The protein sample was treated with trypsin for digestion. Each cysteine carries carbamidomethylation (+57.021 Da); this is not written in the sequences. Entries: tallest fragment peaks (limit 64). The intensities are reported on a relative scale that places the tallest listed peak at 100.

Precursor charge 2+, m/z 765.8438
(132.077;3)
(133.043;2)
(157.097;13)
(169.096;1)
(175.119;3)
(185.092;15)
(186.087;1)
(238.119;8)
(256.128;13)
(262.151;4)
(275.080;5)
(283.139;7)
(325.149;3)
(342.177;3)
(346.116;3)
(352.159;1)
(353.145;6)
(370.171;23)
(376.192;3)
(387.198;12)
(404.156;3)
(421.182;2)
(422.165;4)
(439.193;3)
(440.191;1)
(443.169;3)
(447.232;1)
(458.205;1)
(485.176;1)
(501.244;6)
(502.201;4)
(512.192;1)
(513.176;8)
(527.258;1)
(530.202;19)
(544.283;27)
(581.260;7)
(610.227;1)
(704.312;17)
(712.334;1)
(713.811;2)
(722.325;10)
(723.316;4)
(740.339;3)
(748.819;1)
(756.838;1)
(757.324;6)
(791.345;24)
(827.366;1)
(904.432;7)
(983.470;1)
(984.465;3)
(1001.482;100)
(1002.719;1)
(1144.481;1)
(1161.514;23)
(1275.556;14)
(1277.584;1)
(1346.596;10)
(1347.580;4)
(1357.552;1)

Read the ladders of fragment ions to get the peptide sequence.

Precursor at m/z 765.8438 and 2+, hence neutral mass 1529.673 Da.

y series, C-terminal end first, starting from the mass of water plus a proton (19.018):
y1 175.119: +156.101 = R
y2 262.151: +87.032 = S
y3 376.192: +114.041 = N
y4 447.232: +71.040 = A
y5 544.283: +97.051 = P
y6 704.312: +160.029 = C(+57.02)
y7 791.345: +87.033 = S
y8 904.432: +113.087 = L/I
y9 1001.482: +97.050 = P
y10 1161.514: +160.032 = C(+57.02)
y11 1275.556: +114.042 = N
y12 1346.596: +71.040 = A
Intact peptide (MH+) less the final y ion: 184.08 = perhaps P + S (order unknown)

b series, read from the N-terminus, starting from a proton (1.007):
b2 185.092: +184.085 = perhaps P + S (order unknown)
b3 256.128: +71.036 = A
b4 370.171: +114.043 = N
b5 530.202: +160.031 = C(+57.02)
b7 740.339: +210.137 = perhaps L/I + P (order unknown)
b8 827.366: +87.027 = S

These steps get as far as [184.085 Da]ANCPLSCPANSR, leaving the gaps open. L = Leu or Ile.

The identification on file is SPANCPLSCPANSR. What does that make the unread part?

184.085 = SP (calculated 184.085)
Whole peptide: calculated 1529.671 Da, measured 1529.673.

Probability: 99%
Labelled peaks:
133.04  Imm-C(cam)
157.10  a2
169.10  PA internal
175.12  y1
185.09  b2
186.09  AN internal
238.12  b3-H2O
256.13  b3
262.15  y2
275.08  NC internal
283.14  PAN internal
342.18  a4
346.12  ANC internal
352.16  b4-H2O
353.15  b4-NH3
370.17  b4
376.19  y3
443.17  PANC internal
447.23  y4
458.21  CPLS internal
501.24  y9 2+
512.19  b5-H2O
513.18  b5-NH3
527.26  y5-NH3
530.20  b5
544.28  y5
581.26  y10 2+
610.23  b6-NH3
704.31  y6
713.81  y13-NH3 2+
722.33  y13 2+
723.32  b7-NH3
740.34  b7
756.84  precursor-H2O 2+
757.32  precursor-NH3 2+
791.35  y7
827.37  b8
904.43  y8
983.47  y9-H2O
1001.48  y9
1144.48  y10-NH3
1161.51  y10
1275.56  y11
1346.60  y12